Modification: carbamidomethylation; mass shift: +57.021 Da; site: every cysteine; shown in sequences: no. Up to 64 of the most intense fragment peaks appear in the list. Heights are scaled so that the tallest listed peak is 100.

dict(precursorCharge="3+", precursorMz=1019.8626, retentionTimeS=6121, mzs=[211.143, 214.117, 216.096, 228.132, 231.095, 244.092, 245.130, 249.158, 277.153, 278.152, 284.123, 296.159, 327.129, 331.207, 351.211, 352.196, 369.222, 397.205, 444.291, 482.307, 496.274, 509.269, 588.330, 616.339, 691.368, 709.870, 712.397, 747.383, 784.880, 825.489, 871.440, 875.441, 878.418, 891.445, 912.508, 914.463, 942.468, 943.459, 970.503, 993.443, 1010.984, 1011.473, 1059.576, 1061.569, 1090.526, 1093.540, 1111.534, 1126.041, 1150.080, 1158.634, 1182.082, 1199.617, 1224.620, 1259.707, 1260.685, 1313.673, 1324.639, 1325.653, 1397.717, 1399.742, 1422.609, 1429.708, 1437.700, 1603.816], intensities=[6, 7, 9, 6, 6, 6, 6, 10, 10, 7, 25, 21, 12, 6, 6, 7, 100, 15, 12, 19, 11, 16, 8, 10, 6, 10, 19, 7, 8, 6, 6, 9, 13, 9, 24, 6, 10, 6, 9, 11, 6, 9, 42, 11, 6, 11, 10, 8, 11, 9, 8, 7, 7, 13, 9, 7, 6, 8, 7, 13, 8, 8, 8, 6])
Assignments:
mz,ion
588.330,y10^2
709.870,y12^2
1182.082,y20^2
1429.708,y25^2
1158.634,y10-NH3
875.441,b16-H2O^2
1126.041,b21-H2O^2
Likeliest peptide: AKPADLVIM(ox)DILMPDQDGLESIMTLRR, probability 30% / AKPADLVIMDILM(ox)PDQDGLESIMTLRR, probability 25% / another sequence or form, probability 45%
The site of the modification is ambiguous.
Measured neutral mass: 3056.566 Da

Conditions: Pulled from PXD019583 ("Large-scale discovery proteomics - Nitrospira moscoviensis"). The sample originates from Nitrospira moscoviensis. Conditions of this sample: run type: fraction series; strain: M-1; genome: NZ_CP011801.1; material: cells; medium: NOB mineral salts medium with nitrite; setting: membrane bioreactor, steady state; extract: soluble protein fraction, high pH reversed-phase fractionated; fraction: high pH fraction 6. For digestion, trypsin was used. The peptides were measured on Q Exactive.